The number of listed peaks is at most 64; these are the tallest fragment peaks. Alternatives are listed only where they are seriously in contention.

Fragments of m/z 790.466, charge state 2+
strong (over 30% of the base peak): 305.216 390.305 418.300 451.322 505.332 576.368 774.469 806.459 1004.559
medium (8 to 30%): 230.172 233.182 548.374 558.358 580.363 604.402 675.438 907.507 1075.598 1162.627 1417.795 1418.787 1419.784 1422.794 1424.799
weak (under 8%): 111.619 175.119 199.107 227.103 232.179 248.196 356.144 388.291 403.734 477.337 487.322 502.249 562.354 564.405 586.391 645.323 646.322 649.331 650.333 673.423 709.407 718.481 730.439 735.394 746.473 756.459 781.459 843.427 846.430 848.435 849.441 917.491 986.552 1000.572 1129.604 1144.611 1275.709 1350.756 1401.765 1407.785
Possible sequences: {"(tmtpro)-ISAPTPEEK(tmtpro)": "high"}
Formula: C58[13C]14H120N12[15N]4O22
Matched intensity: 72%
Bonds covered: 8 of 8
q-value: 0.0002
Protein's organism: Homo sapiens
Order taken from the database: none
Fragment assignments: 451.32 [y1]; 580.36 [y2]; 709.41 [y3]; 806.46 [y4]; 403.73 [y4++]; 907.51 [y5]; 1004.56 [y6]; 1075.60 [y7]; 1162.63 [y8]; 418.30 [b1]; 505.33 [b2]; 576.37 [b3]; 673.42 [b4]; 774.47 [b5]; 1000.57 [b7]; 1129.60 [b8]; 562.35 [y2-H2O]; 986.55 [y6-H2O]; 1144.61 [y8-H2O]; 487.32 [b2-H2O]; 558.36 [b3-H2O]; 756.46 [b5-H2O]; 390.31 [a1]; 477.34 [a2]; 548.37 [a3]; 746.47 [a5]; 781.46 [precursor-H2O++]; 199.11 [PT internal]; 227.10 [PE internal]; 356.14 [PEE internal]; 305.22 [whole tag]

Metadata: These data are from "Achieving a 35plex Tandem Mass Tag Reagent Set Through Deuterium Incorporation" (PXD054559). Species: Homo sapiens. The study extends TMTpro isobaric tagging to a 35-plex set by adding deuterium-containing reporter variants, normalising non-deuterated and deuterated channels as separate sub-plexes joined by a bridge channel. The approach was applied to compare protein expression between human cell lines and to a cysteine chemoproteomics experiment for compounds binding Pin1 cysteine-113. Conditions of this sample: material: cells. Proteins were digested with trypsin. Fragmentation: HCD.